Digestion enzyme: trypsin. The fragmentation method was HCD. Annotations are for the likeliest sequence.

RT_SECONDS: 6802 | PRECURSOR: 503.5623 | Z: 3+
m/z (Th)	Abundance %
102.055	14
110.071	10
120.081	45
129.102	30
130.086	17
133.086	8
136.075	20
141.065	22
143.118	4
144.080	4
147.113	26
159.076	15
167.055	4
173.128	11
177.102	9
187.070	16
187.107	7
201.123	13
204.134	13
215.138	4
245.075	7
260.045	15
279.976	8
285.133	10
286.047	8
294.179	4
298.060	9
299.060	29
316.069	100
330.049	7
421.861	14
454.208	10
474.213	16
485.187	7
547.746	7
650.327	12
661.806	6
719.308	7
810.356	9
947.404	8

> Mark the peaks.
147.11 y_1+ +K
294.18 y_2+ +F
454.21 y_3+ +C(+57.02)
650.33 y_5+ +PV
810.36 y_6+ +C(+57.02)
947.40 y_7+ +H
474.21 y_7++
547.75 y_8++ +F
661.81 y_10++ +EV
719.31 y_11++ +D
187.07 b_2+ +AD
129.10 y_1-H2O+
130.09 y_1-NH3+
159.08 a_2+
102.06 Imm-E
110.07 Imm-H
120.08 Imm-F

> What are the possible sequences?
ADEVFHC(+57.02)PVC(+57.02)FK (0.90)